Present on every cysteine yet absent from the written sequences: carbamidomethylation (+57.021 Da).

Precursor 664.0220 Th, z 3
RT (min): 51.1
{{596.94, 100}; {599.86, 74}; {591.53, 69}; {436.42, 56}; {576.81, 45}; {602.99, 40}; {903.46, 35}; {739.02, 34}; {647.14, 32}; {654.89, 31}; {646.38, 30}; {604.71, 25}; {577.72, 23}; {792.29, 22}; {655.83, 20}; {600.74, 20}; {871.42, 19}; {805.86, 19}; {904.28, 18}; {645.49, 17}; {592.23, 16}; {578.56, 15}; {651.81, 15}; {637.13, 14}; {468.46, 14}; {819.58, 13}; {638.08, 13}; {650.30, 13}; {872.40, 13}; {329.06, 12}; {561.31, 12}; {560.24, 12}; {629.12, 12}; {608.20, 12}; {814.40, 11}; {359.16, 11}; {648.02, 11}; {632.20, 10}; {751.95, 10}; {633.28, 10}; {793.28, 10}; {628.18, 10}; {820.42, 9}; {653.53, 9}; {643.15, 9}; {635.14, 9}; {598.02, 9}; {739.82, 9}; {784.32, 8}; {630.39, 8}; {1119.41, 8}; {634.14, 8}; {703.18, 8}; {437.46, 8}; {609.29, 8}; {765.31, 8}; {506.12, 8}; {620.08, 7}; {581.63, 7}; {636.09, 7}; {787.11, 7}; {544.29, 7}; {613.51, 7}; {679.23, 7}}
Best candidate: ALPAPAEAAPETPAAAETALK
Match confidence: 0.90
Intensity explained: 26%
Bond coverage: 6 of 20
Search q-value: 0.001
Residues the ladder does not order: A1-L2, P3-A4, P5-E7, P10-T12, P13-A16, E17-K21
Fragment matches:
{{596.94, 100} (?); {599.86, 74} (y_12 2+); {591.53, 69} (?); {436.42, 56} (b_10-H2O 2+ or y_9 2+); {576.81, 45} (?); {602.99, 40} (?); {903.46, 35} (y_19 2+); {739.02, 34} (?); {647.14, 32} (?); {654.89, 31} (?); {646.38, 30} (?); {604.71, 25} (?); {577.72, 23} (?); {792.29, 22} (b_9); {655.83, 20} (?); {600.74, 20} (?); {871.42, 19} (y_9); {805.86, 19} (?); {904.28, 18} (?); {645.49, 17} (?); {592.23, 16} (?); {578.56, 15} (?); {651.81, 15} (?); {637.13, 14} (?); {468.46, 14} (?); {819.58, 13} (y_17 2+); {638.08, 13} (?); {650.30, 13} (b_7); {872.40, 13} (y_9 13C); {329.06, 12} (?); {561.31, 12} (y_5); {560.24, 12} (b_12 2+); {629.12, 12} (?); {608.20, 12} (?); {814.40, 11} (?); {359.16, 11} (?); {648.02, 11} (?); {632.20, 10} (y_6 or b_7-H2O); {751.95, 10} (?); {633.28, 10} (?); {793.28, 10} (b_9 13C); {628.18, 10} (?); {820.42, 9} (?); {653.53, 9} (?); {643.15, 9} (?); {635.14, 9} (?); {598.02, 9} (?); {739.82, 9} (?); {784.32, 8} (?); {630.39, 8} (?); {1119.41, 8} (b_12); {634.14, 8} (?); {703.18, 8} (?); {437.46, 8} (?); {609.29, 8} (?); {765.31, 8} (?); {506.12, 8} (?); {620.08, 7} (?); {581.63, 7} (?); {636.09, 7} (?); {787.11, 7} (?); {544.29, 7} (y_5-NH3); {613.51, 7} (?); {679.23, 7} (?)}

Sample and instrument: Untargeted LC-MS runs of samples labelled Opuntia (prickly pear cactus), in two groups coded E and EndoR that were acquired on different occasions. Digest: trypsin. Tandem mass spectra were obtained by CID. Fragment masses are of low resolution, good to about 0.5 m/z.